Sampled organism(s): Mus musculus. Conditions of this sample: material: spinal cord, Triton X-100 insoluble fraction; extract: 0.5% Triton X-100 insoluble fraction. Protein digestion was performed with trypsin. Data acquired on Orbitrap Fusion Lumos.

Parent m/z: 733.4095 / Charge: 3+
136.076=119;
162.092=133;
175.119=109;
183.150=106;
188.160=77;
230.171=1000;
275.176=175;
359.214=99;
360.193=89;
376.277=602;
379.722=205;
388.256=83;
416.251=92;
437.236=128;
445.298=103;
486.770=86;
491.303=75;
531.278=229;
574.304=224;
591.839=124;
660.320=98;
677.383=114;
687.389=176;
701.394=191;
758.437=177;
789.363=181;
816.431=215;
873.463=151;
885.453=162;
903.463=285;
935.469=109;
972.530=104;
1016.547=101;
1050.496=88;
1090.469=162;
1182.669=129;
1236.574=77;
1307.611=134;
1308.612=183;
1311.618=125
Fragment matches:
y1 376.28
y4 758.44
y4²⁺ 379.72
y5 873.46
y5²⁺ 437.24
y6 972.53
y6²⁺ 486.77
y8 1182.67
y8²⁺ 591.84
b1 359.21
b3 574.30
b4 687.39
b5 816.43
b6 903.46
b7 1016.55
y2-H2O 445.30
b6-H2O 885.45
whole tag 230.17
Leading candidate: [TMT6plex]-ETNLESLPLVDTH[Carbamidomethyl]SK[TMT6plex]
Probability correct: 0.75